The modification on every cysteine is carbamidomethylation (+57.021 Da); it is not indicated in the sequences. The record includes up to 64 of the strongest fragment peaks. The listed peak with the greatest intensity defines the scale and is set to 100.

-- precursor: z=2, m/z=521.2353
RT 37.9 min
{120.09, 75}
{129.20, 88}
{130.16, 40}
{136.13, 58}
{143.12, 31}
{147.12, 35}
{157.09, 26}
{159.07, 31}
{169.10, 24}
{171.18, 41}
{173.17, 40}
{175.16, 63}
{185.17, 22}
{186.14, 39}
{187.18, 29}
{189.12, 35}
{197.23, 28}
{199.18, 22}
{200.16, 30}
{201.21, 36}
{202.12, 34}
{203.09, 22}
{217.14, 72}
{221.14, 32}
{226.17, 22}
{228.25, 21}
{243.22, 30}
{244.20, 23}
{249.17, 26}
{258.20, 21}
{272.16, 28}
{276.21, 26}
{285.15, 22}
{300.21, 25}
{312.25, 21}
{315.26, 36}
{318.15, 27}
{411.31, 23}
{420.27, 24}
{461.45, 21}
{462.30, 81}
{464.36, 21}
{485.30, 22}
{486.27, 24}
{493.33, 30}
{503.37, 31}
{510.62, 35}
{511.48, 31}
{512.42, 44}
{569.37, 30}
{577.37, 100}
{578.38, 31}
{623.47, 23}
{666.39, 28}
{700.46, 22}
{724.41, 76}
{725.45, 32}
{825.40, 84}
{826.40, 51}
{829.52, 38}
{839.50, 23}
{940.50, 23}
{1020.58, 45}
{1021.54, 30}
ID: TDTFDWTR
Certainty: 0.99
Alternative assignments: none
Molecular formula: C46H64N12O16
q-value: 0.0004
Protein: MAM domain-containing protein (A0A913XHK4)
Location: 43-50
Observed mass: 1040.456 Da
Order not shown by the fragments: none
Fragment assignments: 120.09 is imm. F, 157.09 is y1-H2O, 159.07 is imm. W, 175.16 is y1, 189.12 is a2, 199.18 is b2-H2O, 217.14 is b2, 258.20 is y2-H2O, 276.21 is y2, 300.21 is b3-H2O, 318.15 is b3, 462.30 is y3, 512.42 is parent-H2O 2+, 577.37 is y4, 578.38 is y4 13C, 724.41 is y5, 725.45 is y5 13C, 825.40 is y6, 826.40 is y6 13C, 940.50 is y7

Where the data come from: The sample was obtained from Exaiptasia diaphana. Conditions of this sample: material: host tissue fraction (symbionts removed). The digestion used trypsin. The spectra come from Orbitrap Fusion Lumos, and fragmentation was by HCD. The fragment scans are low resolution (about ±0.5 m/z).